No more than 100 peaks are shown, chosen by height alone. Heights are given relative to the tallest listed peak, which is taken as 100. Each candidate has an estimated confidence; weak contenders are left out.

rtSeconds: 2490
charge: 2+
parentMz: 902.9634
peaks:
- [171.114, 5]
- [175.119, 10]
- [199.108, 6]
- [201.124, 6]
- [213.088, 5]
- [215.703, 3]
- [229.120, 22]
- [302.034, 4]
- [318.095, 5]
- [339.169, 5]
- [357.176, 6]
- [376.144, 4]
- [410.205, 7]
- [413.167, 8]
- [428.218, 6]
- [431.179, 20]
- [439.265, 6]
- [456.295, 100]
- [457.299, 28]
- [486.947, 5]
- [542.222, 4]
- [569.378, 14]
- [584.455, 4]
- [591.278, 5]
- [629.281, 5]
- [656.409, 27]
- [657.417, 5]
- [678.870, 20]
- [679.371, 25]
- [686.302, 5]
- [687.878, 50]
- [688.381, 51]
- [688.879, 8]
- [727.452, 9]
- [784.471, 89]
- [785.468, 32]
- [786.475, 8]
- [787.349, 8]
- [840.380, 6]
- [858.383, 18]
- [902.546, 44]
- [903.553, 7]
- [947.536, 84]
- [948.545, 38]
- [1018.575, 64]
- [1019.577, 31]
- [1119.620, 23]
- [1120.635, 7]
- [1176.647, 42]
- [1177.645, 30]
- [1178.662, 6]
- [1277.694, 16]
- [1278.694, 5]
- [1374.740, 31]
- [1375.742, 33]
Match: LDSDPTGTAYGASIPLAR [almost certain]
Elemental formula: C78H125N21O28 | Calculated mass: 1803.9003 Da | From protein: Sulfite oxidase, mitochondrial (SUOX, P51687) | Location: 321-338 | Neutral mass: 1803.912 Da | Order taken from the database: L1-D2, S3-D4, P15-A17
Assignments: 171.114 (int PT-CO), 175.119 (y1), 199.108 (int PT), 201.124 (a2), 213.088 (int DP), 229.120 (b2), 318.095 (int DSD), 357.176 (int PTGT), 413.167 (b4-H2O), 428.218 (int PTGTA), 431.179 (b4), 439.265 (y4-NH3), 456.295 (y4), 457.299 (y4 iso1), 569.378 (y5), 591.278 (int PTGTAY), 629.281 (b6), 656.409 (y6), 657.417 (y6 iso1), 678.870 (y14-H2O²⁺), 679.371 (y14-NH3²⁺), 686.302 (b7), 687.878 (y14²⁺), 688.381 (y14²⁺ iso1), 688.879 (y14²⁺ iso2), 727.452 (y7), 784.471 (y8), 785.468 (y8 iso1), 786.475 (y8 iso2), 787.349 (b8), 840.380 (b9-H2O), 858.383 (b9), 947.536 (y9), 948.545 (y9 iso1), 1018.575 (y10), 1019.577 (y10 iso1), 1119.620 (y11), 1176.647 (y12), 1177.645 (y12 iso1), 1277.694 (y13), 1278.694 (y13 iso1), 1374.740 (y14), 1375.742 (y14 iso1)

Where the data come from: Source organism: Homo sapiens. Frag. method: HCD.